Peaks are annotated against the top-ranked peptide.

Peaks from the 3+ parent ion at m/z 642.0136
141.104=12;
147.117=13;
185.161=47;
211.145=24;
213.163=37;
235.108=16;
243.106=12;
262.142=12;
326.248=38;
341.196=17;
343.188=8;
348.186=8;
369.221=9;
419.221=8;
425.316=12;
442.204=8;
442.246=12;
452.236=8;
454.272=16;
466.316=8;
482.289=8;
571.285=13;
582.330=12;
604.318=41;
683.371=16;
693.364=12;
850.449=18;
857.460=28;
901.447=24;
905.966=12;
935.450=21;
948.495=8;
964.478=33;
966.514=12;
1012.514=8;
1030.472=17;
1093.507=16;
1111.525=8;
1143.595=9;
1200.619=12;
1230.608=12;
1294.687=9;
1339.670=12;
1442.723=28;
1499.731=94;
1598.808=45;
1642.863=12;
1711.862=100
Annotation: {"341.196": "y3 +GHK", "454.272": "y4 +L", "582.330": "y5 +Q", "683.371": "y6 +T", "901.447": "y8 +M[Oxidation]A", "1143.595": "y10 +LE", "1200.619": "y11 +G", "693.364": "y14 2+ +GAG", "1442.723": "y15 +G", "1499.731": "y16 +G", "1598.808": "y17 +V", "1711.862": "y18 +I", "905.966": "y19 2+ +V", "213.163": "b2 +IV", "326.248": "b3 +I", "425.316": "b4 +V", "966.514": "y9-CH4SO", "1012.514": "y9-H2O"}
Candidate: IVIVGGGAGGLEM[Oxidation]ATQLGHK (confidence 0.99)
PTMs: oxidation on M13 | Molecular formula: C83H142N24O26S | Theoretical neutral mass: 1923.0248 Da | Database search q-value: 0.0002 | From protein: Type II NADH:quinone oxidoreductase (ndh, P00393) | Location: 8-27 | Organism: Escherichia coli | Measured neutral mass: 1923.019 Da | Residues the ladder does not order: G7-G9, L11-E12, M13-A14, G18-K20

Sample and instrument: A mycobacterial DNA-binding protein with a long lysine-rich intrinsically disordered region was analysed for post-translational modifications by limited trypsin proteolysis. The native mycobacterial protein was compared with a recombinant version expressed in E. coli, which lacked the lysine methylation. Proteins were subjected to digestion with trypsin. Instrument | TripleTOF 5600.